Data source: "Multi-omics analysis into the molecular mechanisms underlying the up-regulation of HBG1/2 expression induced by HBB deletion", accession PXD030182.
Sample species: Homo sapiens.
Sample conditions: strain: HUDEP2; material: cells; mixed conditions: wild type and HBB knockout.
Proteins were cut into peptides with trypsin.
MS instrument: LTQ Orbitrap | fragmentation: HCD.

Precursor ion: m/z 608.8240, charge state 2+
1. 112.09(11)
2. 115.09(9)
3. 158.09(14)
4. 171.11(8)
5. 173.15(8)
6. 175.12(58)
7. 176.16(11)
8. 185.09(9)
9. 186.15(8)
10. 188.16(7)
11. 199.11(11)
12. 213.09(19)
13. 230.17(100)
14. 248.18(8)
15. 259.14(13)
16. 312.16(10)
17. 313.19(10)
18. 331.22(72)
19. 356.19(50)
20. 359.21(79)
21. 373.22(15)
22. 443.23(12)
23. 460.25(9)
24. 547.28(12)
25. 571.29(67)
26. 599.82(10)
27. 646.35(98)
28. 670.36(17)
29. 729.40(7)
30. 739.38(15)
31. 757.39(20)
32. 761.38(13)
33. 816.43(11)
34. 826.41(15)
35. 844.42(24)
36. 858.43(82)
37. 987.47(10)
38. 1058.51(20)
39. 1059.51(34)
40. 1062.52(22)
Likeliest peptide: (tmt)-EPDVSSPTR
Estimated probability: 0.99
Next best: none
Modifications: a TMT 6/10/11-plex tag on the N-terminus; Elemental formula: C48[13C]4H86N13[15N]O19; Calculated monoisotopic mass: 1215.6298 Da; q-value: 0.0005; Measured neutral mass: 1215.633 Da; Residues the ladder does not order: P7-T8
Annotation: 112.09 imm(R-NH3) | 158.09 y1-NH3 | 171.11 internal-PT-CO | 175.12 y1 | 185.09 internal-SP | 199.11 internal-PT | 213.09 internal-PD | 230.17 intact tag | 259.14 y2-NH3 | 312.16 internal-PDV | 331.22 a1 | 356.19 y3-NH3 | 359.21 b1 | 373.22 y3 | 443.23 y4-NH3 | 460.25 y4 | 547.28 y5 | 571.29 b3 | 599.82 prec-H2O^2 | 646.35 y6 | 670.36 b4 | 729.40 a5 | 739.38 b5-H2O | 757.39 b5 | 761.38 y7 | 816.43 a6 | 826.41 b6-H2O | 844.42 b6 | 858.43 y8